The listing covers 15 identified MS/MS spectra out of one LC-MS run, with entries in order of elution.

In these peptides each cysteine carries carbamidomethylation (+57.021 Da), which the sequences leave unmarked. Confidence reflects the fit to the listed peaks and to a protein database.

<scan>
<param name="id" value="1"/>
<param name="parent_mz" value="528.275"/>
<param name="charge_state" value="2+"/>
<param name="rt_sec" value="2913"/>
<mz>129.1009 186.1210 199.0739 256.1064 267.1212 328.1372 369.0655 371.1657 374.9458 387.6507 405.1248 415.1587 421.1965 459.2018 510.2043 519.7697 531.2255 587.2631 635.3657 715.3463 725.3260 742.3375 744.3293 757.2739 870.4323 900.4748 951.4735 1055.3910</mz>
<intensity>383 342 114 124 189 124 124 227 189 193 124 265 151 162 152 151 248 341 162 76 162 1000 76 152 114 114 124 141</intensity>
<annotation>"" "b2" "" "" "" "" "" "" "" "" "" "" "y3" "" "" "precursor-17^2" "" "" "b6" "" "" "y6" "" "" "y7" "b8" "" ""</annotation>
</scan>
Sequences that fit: {"GKKPSHHQH": "very strong"}
Cleavages seen: 4 of 8
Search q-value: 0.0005
Residues the ladder does not order: G1-K2, P4-H6, H7-Q8

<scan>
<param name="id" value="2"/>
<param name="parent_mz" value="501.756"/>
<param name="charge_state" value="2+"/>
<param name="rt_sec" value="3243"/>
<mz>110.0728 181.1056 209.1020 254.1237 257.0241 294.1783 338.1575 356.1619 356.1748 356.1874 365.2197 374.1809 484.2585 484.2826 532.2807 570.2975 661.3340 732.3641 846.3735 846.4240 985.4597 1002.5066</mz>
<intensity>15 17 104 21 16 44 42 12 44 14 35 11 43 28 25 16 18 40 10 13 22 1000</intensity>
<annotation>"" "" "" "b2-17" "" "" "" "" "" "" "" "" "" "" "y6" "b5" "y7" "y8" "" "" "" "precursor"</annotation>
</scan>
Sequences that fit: {"NRAEVSGGGR": "strong"}
Cleavages seen: 4 of 9
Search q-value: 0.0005
Residues the ladder does not order: N1-R2, S6-R10

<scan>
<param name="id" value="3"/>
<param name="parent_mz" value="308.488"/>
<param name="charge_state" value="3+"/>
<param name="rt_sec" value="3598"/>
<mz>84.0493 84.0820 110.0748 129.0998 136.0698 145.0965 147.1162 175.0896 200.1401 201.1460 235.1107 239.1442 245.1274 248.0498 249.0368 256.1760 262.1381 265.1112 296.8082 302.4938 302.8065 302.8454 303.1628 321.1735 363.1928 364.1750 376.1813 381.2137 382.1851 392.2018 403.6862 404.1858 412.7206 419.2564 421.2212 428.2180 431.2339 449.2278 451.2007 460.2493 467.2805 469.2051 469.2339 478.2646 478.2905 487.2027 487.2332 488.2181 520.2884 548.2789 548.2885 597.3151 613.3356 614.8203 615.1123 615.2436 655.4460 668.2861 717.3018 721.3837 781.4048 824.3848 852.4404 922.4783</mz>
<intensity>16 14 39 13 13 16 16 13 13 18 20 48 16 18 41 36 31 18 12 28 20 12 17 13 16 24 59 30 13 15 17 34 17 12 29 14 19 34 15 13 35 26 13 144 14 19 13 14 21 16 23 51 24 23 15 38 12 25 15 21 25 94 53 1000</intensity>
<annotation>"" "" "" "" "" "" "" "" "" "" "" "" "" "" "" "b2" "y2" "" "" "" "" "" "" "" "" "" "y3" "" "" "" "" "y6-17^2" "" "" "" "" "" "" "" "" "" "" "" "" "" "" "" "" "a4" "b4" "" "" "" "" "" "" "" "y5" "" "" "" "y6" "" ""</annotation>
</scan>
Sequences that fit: {"VRYENDK": "strong"}
Cleavages seen: 4 of 6
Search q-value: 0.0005
Residues the ladder does not order: Y3-E4, D6-K7

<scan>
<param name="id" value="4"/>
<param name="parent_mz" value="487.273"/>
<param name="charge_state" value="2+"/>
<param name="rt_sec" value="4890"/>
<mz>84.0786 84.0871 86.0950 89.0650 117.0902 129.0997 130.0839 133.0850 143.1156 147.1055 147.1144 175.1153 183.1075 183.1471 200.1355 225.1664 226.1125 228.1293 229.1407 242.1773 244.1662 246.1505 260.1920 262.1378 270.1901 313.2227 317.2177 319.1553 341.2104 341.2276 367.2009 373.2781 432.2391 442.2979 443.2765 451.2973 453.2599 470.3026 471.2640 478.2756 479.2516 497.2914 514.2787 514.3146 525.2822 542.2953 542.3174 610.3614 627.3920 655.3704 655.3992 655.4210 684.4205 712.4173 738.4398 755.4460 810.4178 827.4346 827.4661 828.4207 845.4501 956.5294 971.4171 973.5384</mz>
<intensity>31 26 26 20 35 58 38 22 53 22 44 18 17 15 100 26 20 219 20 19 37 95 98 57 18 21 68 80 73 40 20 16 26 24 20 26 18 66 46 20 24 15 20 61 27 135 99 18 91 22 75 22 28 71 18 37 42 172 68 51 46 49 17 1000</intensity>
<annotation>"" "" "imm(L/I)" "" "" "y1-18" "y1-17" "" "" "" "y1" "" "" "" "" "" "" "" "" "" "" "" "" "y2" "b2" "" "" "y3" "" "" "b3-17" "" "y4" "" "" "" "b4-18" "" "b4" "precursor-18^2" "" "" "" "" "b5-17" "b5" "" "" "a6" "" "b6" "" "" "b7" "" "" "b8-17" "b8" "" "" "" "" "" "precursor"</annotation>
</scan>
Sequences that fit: {"RLNSALGDK": "very strong"}
Cleavages seen: 6 of 8
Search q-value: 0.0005
Residues the ladder does not order: R1-L2, N3-S4

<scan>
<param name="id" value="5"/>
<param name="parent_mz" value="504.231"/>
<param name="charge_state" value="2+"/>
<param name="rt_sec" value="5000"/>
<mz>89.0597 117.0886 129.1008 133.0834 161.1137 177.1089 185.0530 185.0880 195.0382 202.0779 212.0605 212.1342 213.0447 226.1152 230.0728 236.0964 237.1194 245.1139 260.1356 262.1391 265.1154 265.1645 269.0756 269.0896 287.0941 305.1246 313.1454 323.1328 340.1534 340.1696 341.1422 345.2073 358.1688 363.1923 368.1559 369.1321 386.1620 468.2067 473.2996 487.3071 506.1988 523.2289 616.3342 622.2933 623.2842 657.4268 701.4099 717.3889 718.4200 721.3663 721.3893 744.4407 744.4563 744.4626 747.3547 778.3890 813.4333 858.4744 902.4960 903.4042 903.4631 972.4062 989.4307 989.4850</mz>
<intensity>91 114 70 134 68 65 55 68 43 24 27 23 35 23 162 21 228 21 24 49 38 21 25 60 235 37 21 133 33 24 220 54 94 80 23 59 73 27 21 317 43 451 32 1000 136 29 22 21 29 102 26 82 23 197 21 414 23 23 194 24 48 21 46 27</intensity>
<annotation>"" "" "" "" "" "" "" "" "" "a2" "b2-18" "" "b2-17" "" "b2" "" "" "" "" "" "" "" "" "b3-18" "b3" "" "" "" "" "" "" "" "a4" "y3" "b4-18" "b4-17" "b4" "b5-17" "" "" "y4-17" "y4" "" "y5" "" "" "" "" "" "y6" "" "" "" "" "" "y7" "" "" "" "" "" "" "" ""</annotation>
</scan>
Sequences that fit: {"DNGVVCTSR": "very strong"}
Cleavages seen: 5 of 8
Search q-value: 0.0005
Residues the ladder does not order: D1-N2, T7-R9

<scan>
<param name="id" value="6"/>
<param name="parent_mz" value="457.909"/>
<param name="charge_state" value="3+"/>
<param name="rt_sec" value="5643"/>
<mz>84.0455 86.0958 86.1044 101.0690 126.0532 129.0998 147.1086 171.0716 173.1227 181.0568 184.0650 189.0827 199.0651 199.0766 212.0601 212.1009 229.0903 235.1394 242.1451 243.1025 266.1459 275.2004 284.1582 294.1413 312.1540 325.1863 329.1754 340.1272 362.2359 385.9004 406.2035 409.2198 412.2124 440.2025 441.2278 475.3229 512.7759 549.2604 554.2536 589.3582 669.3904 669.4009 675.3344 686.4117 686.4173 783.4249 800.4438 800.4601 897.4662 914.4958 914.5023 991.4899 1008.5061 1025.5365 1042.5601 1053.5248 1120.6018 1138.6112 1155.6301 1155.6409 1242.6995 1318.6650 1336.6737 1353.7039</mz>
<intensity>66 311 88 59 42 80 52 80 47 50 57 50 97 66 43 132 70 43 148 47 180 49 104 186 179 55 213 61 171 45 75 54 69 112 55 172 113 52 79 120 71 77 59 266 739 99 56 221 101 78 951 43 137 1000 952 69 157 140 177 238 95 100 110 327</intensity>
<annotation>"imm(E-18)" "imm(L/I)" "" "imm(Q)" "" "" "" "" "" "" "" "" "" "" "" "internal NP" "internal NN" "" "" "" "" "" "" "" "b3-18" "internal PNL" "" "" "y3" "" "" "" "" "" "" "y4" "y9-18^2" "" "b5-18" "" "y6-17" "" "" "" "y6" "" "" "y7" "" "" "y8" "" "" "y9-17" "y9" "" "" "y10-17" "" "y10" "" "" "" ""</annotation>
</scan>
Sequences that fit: {"ESLQNNPNLSKK": "very strong"}
Cleavages seen: 7 of 11
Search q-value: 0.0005
Residues the ladder does not order: E1-S2, P7-N8, S10-K12

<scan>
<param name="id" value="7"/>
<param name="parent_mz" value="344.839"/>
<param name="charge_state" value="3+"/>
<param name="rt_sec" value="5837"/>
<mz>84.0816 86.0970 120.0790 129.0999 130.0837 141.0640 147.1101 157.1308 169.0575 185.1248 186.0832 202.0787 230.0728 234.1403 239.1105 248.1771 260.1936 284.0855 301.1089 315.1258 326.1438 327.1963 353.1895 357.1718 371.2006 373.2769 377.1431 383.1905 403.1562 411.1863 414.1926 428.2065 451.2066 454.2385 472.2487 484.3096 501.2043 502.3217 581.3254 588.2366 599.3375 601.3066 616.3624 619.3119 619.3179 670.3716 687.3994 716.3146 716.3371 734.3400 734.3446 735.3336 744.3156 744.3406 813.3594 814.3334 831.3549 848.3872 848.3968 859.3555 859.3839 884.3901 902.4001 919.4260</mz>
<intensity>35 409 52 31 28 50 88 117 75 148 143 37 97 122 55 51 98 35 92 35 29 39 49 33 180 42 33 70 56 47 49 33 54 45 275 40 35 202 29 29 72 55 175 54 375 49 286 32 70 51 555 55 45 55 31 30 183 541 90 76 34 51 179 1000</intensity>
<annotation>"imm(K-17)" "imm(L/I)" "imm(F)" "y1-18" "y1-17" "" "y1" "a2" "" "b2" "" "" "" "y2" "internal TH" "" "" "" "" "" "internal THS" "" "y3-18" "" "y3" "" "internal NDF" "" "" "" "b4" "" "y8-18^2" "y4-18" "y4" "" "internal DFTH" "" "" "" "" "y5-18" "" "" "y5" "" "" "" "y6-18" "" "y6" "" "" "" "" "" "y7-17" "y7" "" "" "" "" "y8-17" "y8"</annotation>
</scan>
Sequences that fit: {"IANDFTHSK": "very strong"}
Cleavages seen: 8 of 8
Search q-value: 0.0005
Residues the ladder does not order: none

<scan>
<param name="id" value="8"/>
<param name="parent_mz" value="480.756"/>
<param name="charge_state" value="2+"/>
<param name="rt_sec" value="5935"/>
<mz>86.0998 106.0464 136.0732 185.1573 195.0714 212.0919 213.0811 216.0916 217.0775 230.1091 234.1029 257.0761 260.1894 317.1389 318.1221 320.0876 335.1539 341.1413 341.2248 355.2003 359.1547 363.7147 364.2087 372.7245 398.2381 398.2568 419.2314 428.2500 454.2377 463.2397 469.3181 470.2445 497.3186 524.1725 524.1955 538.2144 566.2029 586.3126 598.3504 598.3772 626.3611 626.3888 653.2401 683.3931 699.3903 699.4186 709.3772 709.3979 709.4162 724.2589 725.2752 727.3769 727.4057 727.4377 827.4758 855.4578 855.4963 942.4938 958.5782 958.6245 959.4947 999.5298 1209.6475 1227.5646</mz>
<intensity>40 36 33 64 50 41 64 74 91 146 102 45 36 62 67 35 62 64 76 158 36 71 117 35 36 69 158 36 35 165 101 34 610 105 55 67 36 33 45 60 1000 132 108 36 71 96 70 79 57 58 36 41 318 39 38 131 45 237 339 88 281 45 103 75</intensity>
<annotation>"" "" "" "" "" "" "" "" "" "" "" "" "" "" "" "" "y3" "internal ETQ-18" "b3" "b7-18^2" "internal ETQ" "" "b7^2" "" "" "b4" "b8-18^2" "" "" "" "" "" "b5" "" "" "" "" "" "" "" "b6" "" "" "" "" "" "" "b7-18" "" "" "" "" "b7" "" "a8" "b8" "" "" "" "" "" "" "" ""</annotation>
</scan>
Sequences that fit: {"RALGVETQS": "very strong"}
Cleavages seen: 6 of 8
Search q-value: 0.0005
Residues the ladder does not order: R1-L3

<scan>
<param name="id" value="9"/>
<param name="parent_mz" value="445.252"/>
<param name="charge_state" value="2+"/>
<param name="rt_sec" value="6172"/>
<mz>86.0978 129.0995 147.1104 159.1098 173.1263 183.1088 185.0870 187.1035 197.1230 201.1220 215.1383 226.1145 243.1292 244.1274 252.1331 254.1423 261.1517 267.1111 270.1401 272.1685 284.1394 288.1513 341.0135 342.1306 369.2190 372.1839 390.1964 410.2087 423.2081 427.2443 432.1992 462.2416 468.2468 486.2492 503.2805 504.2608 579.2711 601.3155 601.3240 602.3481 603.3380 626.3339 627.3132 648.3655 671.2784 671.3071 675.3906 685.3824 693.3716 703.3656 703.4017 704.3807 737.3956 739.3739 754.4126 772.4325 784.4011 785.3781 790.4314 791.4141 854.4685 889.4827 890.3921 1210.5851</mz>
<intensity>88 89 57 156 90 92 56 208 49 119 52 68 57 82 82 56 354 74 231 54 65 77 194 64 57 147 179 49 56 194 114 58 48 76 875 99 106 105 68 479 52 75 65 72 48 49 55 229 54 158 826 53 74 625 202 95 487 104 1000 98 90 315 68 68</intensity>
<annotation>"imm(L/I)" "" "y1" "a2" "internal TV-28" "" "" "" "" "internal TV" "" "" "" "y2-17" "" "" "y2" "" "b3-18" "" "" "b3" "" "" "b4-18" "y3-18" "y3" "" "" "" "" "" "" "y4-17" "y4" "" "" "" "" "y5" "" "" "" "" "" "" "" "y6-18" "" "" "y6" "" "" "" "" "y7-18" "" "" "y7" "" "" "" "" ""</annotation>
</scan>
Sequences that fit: {"VSTVLENK": "very strong"}
Cleavages seen: 7 of 7
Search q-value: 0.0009
Residues the ladder does not order: none

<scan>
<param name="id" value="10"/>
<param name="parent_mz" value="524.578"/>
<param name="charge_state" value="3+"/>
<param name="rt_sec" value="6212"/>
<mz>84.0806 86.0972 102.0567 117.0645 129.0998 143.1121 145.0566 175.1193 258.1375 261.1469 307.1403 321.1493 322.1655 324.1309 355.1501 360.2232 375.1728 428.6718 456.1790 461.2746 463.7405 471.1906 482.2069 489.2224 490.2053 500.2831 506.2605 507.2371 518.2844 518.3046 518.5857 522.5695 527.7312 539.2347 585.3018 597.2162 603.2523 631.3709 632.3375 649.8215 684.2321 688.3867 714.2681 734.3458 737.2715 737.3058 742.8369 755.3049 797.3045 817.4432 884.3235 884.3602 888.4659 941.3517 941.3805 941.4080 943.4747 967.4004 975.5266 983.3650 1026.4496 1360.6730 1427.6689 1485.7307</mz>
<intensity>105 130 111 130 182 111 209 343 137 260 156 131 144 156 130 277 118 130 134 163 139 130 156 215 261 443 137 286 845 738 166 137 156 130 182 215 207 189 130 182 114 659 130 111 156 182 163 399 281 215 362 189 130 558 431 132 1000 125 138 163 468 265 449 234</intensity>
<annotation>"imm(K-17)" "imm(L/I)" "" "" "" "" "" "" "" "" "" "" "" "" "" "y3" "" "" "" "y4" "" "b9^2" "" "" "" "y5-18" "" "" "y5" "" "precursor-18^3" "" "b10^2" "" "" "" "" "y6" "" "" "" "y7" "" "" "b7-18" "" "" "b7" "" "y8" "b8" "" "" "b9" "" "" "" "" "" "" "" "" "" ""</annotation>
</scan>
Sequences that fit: {"NGEEHSTEGLGTVNK": "strong"}
Cleavages seen: 6 of 14
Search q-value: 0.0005
Residues the ladder does not order: N1-T7, V13-K15

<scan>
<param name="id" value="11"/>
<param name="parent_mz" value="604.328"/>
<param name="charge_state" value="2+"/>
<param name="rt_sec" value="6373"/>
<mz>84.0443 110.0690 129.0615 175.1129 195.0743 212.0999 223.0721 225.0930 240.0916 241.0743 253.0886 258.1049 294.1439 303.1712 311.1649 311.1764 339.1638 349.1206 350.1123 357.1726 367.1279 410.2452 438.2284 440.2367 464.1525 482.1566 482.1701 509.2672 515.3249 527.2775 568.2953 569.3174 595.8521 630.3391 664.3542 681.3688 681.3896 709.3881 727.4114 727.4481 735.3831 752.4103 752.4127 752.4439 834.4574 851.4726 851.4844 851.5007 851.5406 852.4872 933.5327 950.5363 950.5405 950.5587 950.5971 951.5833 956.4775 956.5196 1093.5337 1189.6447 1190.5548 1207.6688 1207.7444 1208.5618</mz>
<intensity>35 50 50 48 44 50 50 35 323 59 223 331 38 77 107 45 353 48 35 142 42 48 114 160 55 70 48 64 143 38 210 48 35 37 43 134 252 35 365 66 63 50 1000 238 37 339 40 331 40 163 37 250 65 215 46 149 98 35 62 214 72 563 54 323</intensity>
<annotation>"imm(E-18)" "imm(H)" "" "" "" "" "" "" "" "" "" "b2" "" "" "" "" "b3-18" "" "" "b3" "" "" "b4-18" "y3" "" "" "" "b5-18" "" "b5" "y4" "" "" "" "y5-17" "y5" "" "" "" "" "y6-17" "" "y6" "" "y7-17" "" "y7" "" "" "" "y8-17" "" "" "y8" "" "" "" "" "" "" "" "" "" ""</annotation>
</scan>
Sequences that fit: {"EQVVALQHQR": "very strong"}
Cleavages seen: 6 of 9
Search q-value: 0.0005
Residues the ladder does not order: E1-Q2, H8-R10

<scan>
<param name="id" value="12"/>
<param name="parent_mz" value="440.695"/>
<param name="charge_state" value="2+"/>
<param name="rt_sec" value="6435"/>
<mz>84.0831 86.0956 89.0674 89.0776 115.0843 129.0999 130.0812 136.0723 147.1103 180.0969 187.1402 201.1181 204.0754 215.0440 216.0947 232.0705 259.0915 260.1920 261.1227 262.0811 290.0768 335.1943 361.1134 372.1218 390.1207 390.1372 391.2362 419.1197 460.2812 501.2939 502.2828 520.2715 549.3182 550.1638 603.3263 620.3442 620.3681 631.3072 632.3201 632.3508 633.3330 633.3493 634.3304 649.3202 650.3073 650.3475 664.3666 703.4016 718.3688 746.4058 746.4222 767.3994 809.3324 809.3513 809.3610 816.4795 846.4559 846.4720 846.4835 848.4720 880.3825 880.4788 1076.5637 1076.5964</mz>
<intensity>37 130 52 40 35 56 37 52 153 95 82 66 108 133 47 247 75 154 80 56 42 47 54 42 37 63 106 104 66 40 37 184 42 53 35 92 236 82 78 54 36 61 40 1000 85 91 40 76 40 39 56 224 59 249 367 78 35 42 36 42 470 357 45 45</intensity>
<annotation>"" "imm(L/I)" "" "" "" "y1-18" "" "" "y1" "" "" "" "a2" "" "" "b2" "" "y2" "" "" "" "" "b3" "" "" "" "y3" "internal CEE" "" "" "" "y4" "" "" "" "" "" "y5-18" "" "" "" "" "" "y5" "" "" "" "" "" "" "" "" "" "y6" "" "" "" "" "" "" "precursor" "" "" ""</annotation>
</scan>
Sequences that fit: {"ACEEMLK": "very strong"}
Cleavages seen: 6 of 6
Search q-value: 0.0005
Residues the ladder does not order: none

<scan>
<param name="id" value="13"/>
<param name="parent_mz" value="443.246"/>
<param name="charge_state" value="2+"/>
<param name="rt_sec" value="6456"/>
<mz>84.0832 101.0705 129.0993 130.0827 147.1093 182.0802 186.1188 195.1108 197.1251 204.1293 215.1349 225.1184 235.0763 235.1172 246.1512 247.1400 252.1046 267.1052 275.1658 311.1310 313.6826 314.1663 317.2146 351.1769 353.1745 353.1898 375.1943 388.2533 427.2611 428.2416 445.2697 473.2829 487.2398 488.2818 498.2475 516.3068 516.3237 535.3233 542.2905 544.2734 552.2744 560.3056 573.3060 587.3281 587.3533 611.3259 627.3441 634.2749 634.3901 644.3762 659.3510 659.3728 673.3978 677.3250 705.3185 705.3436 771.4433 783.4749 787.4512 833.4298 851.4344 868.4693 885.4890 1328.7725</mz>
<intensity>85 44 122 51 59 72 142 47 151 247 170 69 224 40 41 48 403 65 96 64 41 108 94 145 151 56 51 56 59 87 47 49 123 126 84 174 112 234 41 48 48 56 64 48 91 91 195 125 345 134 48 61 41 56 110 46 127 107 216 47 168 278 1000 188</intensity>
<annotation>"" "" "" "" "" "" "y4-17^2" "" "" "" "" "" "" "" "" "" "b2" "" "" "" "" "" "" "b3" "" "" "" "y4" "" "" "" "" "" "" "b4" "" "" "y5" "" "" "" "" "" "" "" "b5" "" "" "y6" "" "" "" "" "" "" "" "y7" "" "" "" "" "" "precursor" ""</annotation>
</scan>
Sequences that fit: {"NHVFLAGK": "very strong"}
Cleavages seen: 5 of 7
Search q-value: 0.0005
Residues the ladder does not order: A6-K8

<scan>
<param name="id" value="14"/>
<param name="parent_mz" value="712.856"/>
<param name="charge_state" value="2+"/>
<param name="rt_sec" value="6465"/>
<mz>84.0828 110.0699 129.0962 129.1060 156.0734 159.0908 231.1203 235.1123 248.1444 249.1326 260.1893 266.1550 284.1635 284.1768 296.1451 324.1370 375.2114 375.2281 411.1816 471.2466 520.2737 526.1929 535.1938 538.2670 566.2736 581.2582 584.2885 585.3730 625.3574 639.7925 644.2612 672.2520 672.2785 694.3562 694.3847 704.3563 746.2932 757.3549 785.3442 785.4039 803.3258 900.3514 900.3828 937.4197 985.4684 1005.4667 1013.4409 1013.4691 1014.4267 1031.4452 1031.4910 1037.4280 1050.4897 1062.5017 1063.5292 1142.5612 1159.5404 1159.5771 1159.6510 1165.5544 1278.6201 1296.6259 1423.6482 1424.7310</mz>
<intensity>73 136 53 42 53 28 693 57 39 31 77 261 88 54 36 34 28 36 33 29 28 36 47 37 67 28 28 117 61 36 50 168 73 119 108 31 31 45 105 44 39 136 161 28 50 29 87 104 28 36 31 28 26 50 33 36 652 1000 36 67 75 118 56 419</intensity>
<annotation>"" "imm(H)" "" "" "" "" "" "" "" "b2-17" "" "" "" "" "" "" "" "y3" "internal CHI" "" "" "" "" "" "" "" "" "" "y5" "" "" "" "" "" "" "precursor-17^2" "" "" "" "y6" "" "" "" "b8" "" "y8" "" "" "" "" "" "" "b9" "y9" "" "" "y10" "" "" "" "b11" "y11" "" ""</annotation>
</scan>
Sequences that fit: {"KHPGGYCHIDLK": "very strong"}
Cleavages seen: 9 of 11
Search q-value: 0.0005
Residues the ladder does not order: G5-Y6, D10-L11

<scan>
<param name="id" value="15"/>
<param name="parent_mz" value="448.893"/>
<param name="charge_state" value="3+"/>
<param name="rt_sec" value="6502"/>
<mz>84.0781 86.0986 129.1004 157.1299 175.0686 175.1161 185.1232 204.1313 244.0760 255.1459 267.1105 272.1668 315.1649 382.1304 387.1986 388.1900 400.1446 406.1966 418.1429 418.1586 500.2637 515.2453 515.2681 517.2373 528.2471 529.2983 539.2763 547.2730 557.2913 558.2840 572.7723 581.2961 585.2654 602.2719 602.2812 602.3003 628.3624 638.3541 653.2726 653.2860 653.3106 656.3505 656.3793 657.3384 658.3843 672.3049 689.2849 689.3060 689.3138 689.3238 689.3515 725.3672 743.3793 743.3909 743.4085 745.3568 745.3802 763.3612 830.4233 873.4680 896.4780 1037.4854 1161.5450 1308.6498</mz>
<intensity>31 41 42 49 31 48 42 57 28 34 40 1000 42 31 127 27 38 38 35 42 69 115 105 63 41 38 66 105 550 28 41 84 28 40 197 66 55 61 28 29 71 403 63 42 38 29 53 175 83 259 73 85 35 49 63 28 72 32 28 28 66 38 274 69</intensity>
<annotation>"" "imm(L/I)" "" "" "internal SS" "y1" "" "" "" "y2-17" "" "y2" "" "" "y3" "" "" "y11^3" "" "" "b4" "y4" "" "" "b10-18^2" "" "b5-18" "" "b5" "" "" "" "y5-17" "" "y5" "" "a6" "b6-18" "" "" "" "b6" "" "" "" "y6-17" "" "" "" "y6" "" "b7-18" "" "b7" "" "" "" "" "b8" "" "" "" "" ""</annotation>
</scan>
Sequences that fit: {"KEELGVSSQDPR": "very strong"}
Cleavages seen: 9 of 11
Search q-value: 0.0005
Residues the ladder does not order: E2-L4

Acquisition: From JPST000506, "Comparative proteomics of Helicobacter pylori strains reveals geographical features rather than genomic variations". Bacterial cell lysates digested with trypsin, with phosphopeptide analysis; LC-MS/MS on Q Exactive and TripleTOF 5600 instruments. Recorded for this sample: organism: Helicobacter pylori. Protease: trypsin.